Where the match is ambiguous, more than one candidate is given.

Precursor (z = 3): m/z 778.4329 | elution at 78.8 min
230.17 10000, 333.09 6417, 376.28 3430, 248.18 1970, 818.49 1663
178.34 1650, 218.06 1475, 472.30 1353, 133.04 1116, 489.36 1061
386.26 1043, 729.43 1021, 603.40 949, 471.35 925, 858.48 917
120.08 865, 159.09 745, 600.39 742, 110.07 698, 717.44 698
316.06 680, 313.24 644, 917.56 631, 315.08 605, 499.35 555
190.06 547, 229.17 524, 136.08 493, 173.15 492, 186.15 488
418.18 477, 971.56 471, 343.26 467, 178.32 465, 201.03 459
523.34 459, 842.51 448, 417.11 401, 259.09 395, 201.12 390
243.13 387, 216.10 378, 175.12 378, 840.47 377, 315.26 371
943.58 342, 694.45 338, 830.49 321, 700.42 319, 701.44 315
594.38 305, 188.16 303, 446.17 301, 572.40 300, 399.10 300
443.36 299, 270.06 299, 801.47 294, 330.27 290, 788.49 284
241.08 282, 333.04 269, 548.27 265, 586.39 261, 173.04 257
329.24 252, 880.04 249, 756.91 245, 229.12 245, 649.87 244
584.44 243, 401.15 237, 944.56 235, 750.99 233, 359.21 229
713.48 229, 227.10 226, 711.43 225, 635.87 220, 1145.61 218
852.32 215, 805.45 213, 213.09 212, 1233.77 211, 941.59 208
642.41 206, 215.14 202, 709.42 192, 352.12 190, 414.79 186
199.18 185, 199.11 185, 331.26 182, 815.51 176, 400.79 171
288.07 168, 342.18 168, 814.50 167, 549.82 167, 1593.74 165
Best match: C[+57.0215]GDLEEELK[+229.1629]IVTNNLK[+229.1629]
Conf.: firm
Other contenders: none
Calculated mass: 2332.2714 Da
Mass error: +2.3 ppm
Explained intensity: 54%
Bonds covered: 13 of 15
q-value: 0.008
Organism: Homo sapiens
Precursor neutral mass: 2332.277 Da
Order not fixed by the main ion series: C1-G2, K9-I10
Ion assignments: 376.28 [y1], 489.36 [y2], 603.40 [y3], 717.44 [y4], 818.49 [y5], 917.56 [y6], 694.45 [y8++], 750.99 [y9++], 815.51 [y10++], 880.04 [y11++], 944.56 [y12++], 218.06 [b2], 333.09 [b3], 446.17 [b4], 471.35 [y2-H2O], 586.39 [y3-NH3], 700.42 [y4-NH3], 801.47 [y5-NH3], 315.08 [b3-H2O], 133.04 [a1], 190.06 [a2], 418.18 [a4], 342.18 [int NNL], 600.39 [int ELK[+229.1629]], 729.43 [int EELK[+229.1629]], 230.17 [cleaved tag]

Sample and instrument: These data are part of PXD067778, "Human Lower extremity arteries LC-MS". The analysed material came from Homo sapiens. Sample details: material: lower extremity artery. Peptides were produced with trypsin as the protease. MS/MS on TripleTOF 5600, fragmentation by HCD.